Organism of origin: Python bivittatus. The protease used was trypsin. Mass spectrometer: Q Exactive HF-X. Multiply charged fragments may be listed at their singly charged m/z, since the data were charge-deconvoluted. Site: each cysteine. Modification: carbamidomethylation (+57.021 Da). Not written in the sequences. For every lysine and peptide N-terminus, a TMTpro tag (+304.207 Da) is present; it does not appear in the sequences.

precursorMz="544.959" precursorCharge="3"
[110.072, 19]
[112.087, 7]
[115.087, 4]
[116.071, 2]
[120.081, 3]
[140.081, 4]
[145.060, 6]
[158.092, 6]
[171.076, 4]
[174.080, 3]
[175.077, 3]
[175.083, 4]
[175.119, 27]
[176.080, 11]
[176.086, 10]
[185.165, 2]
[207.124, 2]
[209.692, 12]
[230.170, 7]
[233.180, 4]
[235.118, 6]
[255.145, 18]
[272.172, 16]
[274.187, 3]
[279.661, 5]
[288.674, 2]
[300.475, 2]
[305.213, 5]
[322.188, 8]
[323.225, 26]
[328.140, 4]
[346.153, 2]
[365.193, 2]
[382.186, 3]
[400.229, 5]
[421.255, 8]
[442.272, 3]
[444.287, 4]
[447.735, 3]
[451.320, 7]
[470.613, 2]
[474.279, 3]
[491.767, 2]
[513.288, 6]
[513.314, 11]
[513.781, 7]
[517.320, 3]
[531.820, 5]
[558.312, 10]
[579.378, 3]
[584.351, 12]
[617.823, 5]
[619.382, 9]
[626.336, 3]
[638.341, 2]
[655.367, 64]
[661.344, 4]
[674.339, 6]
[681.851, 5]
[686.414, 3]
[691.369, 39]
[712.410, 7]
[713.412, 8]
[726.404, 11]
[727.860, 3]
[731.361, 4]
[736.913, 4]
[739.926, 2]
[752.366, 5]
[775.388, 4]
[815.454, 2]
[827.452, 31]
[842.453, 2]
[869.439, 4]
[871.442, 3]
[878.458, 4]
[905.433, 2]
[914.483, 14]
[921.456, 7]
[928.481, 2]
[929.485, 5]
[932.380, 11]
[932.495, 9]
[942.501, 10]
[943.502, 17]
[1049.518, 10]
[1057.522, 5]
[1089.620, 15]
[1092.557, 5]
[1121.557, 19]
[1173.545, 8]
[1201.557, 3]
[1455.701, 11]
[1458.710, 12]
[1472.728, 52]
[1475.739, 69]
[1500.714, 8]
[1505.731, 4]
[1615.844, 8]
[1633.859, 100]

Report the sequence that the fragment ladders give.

At charge 3+, a precursor m/z of 544.959 gives a neutral mass of 1631.855 Da.

Stepping through the y ions from the C-terminus, beginning from water plus a proton (19.018):
y1 175.119: +156.101 = R
y2 272.172: +97.053 = P
y3 400.229: +128.057 = Q
y4 513.314: +113.085 = L/I
y5 584.351: +71.037 = A
y6 712.410: +128.059 = Q
y8 942.501: +230.091 = perhaps E + T, or M + V (order unknown)
y9 1057.522: +115.021 = D
From the final y ion to the full peptide (MH+): 575.34 = perhaps D + R, after taking off the terminal +304.21 (order unknown)

b series (read from the N-terminus; start 1.007, a proton):
b? 691.369: +690.362 = residues left unassigned
b? 921.456: +230.087 = perhaps E + T (order unknown)
b? 1049.518: +128.062 = Q

The steps fix [gap 575.34]D[gap 230.087]QALQPR, where a mass stands for residues that they leave open. Read L as L or I.

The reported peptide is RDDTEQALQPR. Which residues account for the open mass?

575.34 Da is (+304.21)-RD, whose residues add up to 575.335.
230.087 Da is TE, whose residues add up to 230.090.
Whole peptide: calculated 1631.855 Da, measured 1631.855.

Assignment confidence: very high
Explained peaks:
- R-NH3 immonium, 112.087
- y1-NH3, 158.092
- y1, 175.119
- y2-NH3, 255.145
- y2, 272.172
- b2^2, 288.674
- whole tag, 305.213
- y3, 400.229
- y4, 513.314
- y5, 584.351
- b3-NH3, 674.339
- b3, 691.369
- y6, 712.410
- b4-NH3, 775.388
- b5, 921.456
- y8, 942.501
- b6, 1049.518
- y9, 1057.522